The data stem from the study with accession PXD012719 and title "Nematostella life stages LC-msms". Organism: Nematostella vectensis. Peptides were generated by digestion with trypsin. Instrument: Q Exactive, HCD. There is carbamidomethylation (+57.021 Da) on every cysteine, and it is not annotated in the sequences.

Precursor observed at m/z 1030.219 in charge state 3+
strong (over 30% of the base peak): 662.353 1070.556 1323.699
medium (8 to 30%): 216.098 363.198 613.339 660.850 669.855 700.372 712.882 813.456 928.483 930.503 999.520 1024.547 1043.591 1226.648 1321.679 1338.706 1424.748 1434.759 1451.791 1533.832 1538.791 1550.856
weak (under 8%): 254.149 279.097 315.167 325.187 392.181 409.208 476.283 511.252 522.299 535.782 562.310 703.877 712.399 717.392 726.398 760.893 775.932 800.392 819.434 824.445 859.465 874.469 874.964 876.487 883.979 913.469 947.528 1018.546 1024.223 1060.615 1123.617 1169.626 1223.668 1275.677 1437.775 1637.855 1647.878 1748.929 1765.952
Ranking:
- QSPLISHLALYDIVNTPGVAADLSHISTR (99%)
Chemical formula: C137H222N38O43 | Share of listed intensity explained: 94% | Backbone bonds with an ion: 21 of 28 | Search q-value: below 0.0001 | Protein match: Malate dehydrogenase (NEMVEDRAFT_v1g248519, A7T1J0) | Order not fixed by the main ion series: Q1-S2, P3-I5, S6-L8, S27-R29
Peaks accounted for: 363.20 y3, 476.28 y4, 613.34 y5, 700.37 y6, 813.46 y7, 928.48 y8, 999.52 y9, 1070.56 y10, 535.78 y10 2+, 1169.63 y11, 1226.65 y12, 1323.70 y13, 662.35 y13 2+, 1424.75 y14, 712.88 y14 2+, 1538.79 y15, 1637.86 y16, 819.43 y16 2+, 1275.68 y24 2+, 216.10 b2, 876.49 b8, 947.53 b9, 1060.62 b10, 1223.67 b11, 1338.71 b12, 669.86 b12 2+, 1451.79 b13, 726.40 b13 2+, 1550.86 b14, 775.93 b14 2+, 1765.95 b16, 703.88 y14-H2O 2+, 760.89 y15-H2O 2+, 409.21 b4-NH3, 859.47 b8-NH3, 930.50 b9-NH3, 1043.59 b10-NH3, 1321.68 b12-NH3, 660.85 b12-H2O 2+, 1434.76 b13-NH3, 717.39 b13-H2O 2+, 1533.83 b14-NH3, 1647.88 b15-NH3, 824.45 b15-NH3 2+, 1748.93 b16-NH3, 874.47 b16-H2O 2+, 874.96 b16-NH3 2+, 1024.22 precursor-H2O 3+, 1024.55 precursor-NH3 3+, 254.15 internal-PGV, 279.10 internal-YD, 315.17 internal-VNT, 325.19 internal-PGVA, 392.18 internal-LYD, 511.25 internal-PGVAAD